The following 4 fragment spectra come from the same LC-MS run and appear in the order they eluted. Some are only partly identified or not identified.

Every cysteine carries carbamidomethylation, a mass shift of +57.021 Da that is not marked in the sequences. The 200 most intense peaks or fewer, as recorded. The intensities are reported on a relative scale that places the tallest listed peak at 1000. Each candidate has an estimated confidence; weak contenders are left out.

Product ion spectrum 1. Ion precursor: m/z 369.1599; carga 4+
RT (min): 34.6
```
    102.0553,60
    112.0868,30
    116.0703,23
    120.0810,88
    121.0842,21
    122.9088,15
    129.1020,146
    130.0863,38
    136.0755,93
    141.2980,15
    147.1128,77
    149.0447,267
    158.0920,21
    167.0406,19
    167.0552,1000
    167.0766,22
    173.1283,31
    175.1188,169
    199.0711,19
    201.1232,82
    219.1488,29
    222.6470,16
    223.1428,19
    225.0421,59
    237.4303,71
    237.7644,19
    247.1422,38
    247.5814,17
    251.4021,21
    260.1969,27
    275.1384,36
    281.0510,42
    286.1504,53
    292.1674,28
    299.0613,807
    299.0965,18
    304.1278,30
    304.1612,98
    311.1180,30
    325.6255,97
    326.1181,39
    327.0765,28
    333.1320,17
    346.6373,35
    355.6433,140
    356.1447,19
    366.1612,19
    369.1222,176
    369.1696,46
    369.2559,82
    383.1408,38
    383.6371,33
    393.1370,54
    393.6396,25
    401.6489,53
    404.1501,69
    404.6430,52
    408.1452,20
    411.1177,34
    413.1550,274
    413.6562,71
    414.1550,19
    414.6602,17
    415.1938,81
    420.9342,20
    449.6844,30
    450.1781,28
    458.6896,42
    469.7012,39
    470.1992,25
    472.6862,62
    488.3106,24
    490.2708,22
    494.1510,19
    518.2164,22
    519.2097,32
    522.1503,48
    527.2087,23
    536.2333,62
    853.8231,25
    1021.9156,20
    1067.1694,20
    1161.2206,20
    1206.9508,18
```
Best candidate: KYEDIDAAPEER + a calcium ion in place of two protons (+37.947 Da) (site open)
Posterior probability: 90%
Assigned peaks: 102.0553 -> immonium E, 112.0868 -> immonium R-NH3, 136.0755 -> immonium Y, 158.0920 -> y1-NH3, 175.1188 -> y1, 275.1384 -> b2-NH3, 286.1504 -> y2-H2O, 292.1674 -> b2, 304.1612 -> y2, 356.1447 -> internal-PEE, 393.1370 -> b6-NH3++, 393.6396 -> b6-NH3++ 13C, 401.6489 -> b6++, 404.1501 -> y7-H2O++, 404.6430 -> y7-NH3++, 413.1550 -> y7++, 413.6562 -> y7++ 13C, 414.1550 -> y7++ 13C2, 414.6602 -> y7++ 13C3, 415.1938 -> y3-H2O, 469.7012 -> y8++, 470.1992 -> y8++ 13C, 472.6862 -> b8++, 519.2097 -> b4-NH3, 527.2087 -> y9++, 536.2333 -> b4

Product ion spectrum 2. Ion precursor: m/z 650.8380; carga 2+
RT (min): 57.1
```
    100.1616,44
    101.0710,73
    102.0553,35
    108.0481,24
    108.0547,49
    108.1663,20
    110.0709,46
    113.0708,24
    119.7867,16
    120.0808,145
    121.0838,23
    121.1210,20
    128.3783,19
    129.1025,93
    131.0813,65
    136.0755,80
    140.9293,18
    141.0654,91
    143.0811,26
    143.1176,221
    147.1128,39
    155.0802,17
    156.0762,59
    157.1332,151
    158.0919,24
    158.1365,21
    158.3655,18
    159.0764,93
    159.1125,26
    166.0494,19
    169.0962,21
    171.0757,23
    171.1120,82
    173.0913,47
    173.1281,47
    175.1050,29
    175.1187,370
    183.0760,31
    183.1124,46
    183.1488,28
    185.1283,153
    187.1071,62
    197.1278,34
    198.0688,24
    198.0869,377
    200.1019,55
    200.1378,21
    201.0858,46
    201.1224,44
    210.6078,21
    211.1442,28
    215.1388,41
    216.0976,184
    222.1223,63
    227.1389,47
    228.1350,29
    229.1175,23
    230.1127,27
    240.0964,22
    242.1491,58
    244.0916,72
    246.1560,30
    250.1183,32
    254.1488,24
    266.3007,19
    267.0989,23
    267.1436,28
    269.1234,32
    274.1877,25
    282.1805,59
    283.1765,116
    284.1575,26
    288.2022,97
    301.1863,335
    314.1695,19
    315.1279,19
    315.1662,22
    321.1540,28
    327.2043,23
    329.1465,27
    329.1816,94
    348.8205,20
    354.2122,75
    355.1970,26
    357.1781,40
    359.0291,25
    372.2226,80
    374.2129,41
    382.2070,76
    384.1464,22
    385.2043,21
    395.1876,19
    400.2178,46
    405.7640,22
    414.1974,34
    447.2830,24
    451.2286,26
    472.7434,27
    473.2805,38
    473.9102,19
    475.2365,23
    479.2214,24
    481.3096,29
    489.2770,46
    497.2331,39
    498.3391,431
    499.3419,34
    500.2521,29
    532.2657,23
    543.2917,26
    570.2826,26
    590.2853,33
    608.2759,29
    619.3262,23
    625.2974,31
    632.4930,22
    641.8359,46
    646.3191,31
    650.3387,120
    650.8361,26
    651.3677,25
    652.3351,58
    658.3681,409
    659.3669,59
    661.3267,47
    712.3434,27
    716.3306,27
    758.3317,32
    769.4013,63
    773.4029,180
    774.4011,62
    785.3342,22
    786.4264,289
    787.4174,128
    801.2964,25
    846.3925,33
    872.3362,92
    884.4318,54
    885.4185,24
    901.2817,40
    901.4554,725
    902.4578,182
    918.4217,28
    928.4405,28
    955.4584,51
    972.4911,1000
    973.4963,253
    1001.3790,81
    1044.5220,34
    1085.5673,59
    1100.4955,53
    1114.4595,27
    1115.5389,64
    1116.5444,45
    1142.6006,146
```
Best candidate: GTGLAN(deam)QCPIIR
Posterior probability: 65%
Runners-up: GTGLANQ(deam)CPIIR (30%)
Localization is not certain.
Assigned peaks, taking the likeliest candidate: 101.0710 -> immonium Q, 131.0813 -> a2, 141.0654 -> b2-H2O, 143.1176 -> internal-GL-CO, 157.1332 -> internal-LA-CO, 158.0919 -> y1-NH3, 158.1365 -> internal-LA-CO 13C, 159.0764 -> b2, 171.1120 -> internal-GL, 175.1187 -> y1, 183.1488 -> internal-PI-CO, 185.1283 -> internal-LA, 198.0869 -> b3-H2O, 211.1442 -> internal-PI, 216.0976 -> b3, 242.1491 -> internal-GLA, 244.0916 -> internal-N(deam)Q, 288.2022 -> y2, 301.1863 -> a4, 315.1279 -> internal-AN(deam)Q, 329.1816 -> b4, 357.1781 -> internal-GLAN(deam), 372.2226 -> a5, 382.2070 -> b5-H2O, 385.2043 -> y6-NH3++, 400.2178 -> b5, 451.2286 -> y7++, 481.3096 -> y4-NH3, 497.2331 -> b6-H2O, 498.3391 -> y4, 499.3419 -> y4 13C, 543.2917 -> y9++, 625.2974 -> b7-H2O, 641.8359 -> prec-H2O++, 650.8361 -> prec++, 658.3681 -> y5, 659.3669 -> y5 13C, 769.4013 -> y6-NH3, 786.4264 -> y6, 884.4318 -> y7-NH3, 901.4554 -> y7, 902.4578 -> y7 13C, 955.4584 -> y8-NH3, 972.4911 -> y8, 973.4963 -> y8 13C, 1085.5673 -> y9, 1142.6006 -> y10

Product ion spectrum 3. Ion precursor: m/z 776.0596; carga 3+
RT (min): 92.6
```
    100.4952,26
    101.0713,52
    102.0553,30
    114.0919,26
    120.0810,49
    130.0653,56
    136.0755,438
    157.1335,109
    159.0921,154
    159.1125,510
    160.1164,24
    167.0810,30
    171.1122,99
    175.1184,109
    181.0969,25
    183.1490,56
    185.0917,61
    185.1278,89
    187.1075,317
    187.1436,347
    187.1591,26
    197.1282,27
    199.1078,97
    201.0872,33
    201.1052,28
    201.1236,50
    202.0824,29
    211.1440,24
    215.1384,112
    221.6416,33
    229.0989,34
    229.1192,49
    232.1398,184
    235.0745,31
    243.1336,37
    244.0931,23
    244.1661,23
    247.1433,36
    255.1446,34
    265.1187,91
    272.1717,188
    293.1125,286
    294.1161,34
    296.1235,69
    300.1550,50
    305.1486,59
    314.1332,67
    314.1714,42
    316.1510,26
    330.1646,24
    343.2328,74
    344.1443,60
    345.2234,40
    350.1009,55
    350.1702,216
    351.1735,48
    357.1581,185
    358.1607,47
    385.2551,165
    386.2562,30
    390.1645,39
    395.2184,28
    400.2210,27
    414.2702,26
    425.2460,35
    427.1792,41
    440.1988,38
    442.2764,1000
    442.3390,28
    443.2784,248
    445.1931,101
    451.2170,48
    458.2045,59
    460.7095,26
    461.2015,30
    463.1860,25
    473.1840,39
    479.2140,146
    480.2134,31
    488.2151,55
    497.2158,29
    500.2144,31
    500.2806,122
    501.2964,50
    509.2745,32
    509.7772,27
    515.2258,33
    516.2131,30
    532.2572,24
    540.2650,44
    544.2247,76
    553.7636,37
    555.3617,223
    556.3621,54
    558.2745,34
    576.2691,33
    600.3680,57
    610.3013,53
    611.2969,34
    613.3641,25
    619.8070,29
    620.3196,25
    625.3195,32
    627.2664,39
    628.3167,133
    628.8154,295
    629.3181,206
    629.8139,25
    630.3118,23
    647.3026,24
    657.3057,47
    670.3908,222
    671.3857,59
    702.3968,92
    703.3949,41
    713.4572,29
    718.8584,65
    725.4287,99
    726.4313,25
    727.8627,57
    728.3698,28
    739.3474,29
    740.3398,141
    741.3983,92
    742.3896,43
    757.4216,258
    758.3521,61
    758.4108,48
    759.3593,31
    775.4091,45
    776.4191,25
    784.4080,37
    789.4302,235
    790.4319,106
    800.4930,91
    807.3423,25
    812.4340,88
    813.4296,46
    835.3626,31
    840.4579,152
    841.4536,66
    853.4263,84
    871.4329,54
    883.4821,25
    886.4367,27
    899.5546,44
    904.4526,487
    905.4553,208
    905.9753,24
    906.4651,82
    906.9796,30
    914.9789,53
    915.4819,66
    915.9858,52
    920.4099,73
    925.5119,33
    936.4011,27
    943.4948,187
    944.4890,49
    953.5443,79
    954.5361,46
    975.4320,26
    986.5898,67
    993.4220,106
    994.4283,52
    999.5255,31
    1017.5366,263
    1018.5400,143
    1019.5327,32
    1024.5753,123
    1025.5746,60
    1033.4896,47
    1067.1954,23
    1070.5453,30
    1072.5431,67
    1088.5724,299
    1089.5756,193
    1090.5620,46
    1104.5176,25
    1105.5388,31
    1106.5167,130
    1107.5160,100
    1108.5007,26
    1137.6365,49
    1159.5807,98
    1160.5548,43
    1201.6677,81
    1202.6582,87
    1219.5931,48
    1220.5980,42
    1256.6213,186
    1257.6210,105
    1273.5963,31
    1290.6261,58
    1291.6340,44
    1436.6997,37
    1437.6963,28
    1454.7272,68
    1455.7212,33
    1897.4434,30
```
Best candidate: TIDDIEALPTPSEWSGIDIPR isolated at M+1
Posterior probability: 99%
Assigned peaks: 102.0553 -> immonium E, 159.0921 -> immonium W, 175.1184 -> y1, 187.1436 -> a2, 197.1282 -> b2-H2O, 215.1384 -> b2, 255.1446 -> y2-NH3, 272.1717 -> y2, 296.1235 -> internal-PSE-H2O, 314.1332 -> internal-PSE, 314.1714 -> internal-IEA, 330.1646 -> b3, 344.1443 -> internal-IDD, 358.1607 -> internal-DIE, 385.2551 -> y3, 386.2562 -> y3 13C, 427.1792 -> b4-H2O, 445.1931 -> b4, 473.1840 -> internal-DDIE, 500.2144 -> internal-PSEW, 500.2806 -> y4, 540.2650 -> b5-H2O, 558.2745 -> b5, 613.3641 -> y5, 619.8070 -> y11-H2O++, 628.8154 -> y11++, 629.3181 -> y11++ 13C, 629.8139 -> y11++ 13C2, 630.3118 -> y11++ 13C3, 670.3908 -> y6, 718.8584 -> y13-H2O++, 727.8627 -> y13++, 728.3698 -> y13++ 13C, 740.3398 -> b7-H2O, 757.4216 -> y7, 758.3521 -> b7, 759.3593 -> b7 13C, 784.4080 -> y14++, 853.4263 -> b8-H2O, 871.4329 -> b8, 943.4948 -> y8, 1072.5431 -> y9, 1159.5807 -> y10, 1256.6213 -> y11, 1257.6210 -> y11 13C, 1436.6997 -> y13-H2O, 1437.6963 -> y13-H2O 13C, 1454.7272 -> y13, 1455.7212 -> y13 13C

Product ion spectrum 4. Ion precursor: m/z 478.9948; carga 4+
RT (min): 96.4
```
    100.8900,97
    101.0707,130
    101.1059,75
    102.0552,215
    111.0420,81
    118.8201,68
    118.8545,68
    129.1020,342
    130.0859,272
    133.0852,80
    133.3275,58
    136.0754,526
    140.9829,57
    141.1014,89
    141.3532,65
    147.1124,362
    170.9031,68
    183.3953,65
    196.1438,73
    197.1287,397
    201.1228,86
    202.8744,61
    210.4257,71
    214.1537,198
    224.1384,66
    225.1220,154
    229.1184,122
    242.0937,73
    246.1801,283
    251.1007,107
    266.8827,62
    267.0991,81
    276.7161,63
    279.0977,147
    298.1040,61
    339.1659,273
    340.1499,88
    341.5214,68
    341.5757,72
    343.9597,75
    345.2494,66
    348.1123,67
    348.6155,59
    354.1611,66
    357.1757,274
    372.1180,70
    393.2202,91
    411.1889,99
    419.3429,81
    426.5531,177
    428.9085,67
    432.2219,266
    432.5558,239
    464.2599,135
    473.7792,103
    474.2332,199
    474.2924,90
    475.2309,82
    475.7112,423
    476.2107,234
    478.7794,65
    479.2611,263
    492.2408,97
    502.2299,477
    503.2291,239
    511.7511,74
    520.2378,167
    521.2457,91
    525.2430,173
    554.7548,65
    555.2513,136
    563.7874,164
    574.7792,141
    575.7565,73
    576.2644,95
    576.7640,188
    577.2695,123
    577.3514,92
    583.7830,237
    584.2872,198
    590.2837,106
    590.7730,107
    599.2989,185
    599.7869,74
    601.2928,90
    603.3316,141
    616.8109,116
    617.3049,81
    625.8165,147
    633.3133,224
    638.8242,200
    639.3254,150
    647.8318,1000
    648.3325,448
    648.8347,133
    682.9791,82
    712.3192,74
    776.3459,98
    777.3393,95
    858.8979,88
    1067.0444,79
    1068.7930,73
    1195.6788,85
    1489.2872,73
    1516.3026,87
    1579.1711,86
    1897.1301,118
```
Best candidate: QLDYVPATISALEEVVK plus a calcium ion in place of two protons (+37.947 Da), site not determined
Posterior probability: 90%
Assigned peaks: 101.0707 -> a1, 101.1059 -> immonium K, 102.0552 -> immonium E, 129.1020 -> y1-H2O, 130.0859 -> y1-NH3, 136.0754 -> immonium Y, 147.1124 -> y1, 214.1537 -> a2, 224.1384 -> b2-H2O, 225.1220 -> b2-NH3, 246.1801 -> y2, 339.1659 -> b3-H2O, 340.1499 -> b3-NH3, 345.2494 -> y3, 357.1757 -> b3, 474.2924 -> y4, 492.2408 -> a4, 502.2299 -> b4-H2O, 503.2291 -> b4-H2O 13C, 520.2378 -> b4, 521.2457 -> b4 13C, 563.7874 -> y10++, 599.2989 -> y11++, 601.2928 -> b5-H2O, 638.8242 -> y12-H2O++, 639.3254 -> y12-H2O++ 13C, 647.8318 -> y12++, 648.3325 -> y12++ 13C, 648.8347 -> y12++ 13C2

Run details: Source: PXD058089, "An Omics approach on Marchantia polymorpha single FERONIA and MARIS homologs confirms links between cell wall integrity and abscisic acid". The sample was taken from Marchantia polymorpha. Sample conditions: run type: fraction series; material: thallus with rhizoids; pooled conditions: Tak-1, Tak-2, Mpfer-1, Mpmri-1; extract: strong cation exchange fractionation; fraction: SCX fraction 6. Protease: trypsin. Precursors were fragmented using HCD; instrument: Q Exactive Plus.